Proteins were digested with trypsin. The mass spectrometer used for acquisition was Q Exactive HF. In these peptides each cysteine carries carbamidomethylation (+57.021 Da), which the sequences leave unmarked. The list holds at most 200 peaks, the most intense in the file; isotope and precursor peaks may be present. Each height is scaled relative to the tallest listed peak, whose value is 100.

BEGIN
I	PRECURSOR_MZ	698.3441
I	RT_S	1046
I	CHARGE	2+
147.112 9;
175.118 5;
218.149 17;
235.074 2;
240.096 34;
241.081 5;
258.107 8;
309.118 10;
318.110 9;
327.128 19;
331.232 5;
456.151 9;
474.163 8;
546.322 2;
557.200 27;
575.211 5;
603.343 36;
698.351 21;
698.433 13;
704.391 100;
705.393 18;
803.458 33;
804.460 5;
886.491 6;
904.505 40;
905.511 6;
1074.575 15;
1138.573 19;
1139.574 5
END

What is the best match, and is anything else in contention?
EQSM[Oxidation]TVTGGSALAK, probability 0.99

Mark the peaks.
147.112 is y1; 218.149 is y2; 235.074 is int. SM[Oxidation]; 240.096 is b2-H2O; 241.081 is b2-NH3; 258.107 is b2; 327.128 is b3-H2O; 331.232 is y3; 474.163 is b4-H2O; 546.322 is y6; 575.211 is b5-H2O; 603.343 is y7; 704.391 is y8; 705.393 is y8 isotope; 803.458 is y9; 804.460 is y9 isotope; 886.491 is y10-H2O; 904.505 is y10; 905.511 is y10 isotope; 1074.575 is y12-CH4SO; 1138.573 is y12; 1139.574 is y12 isotope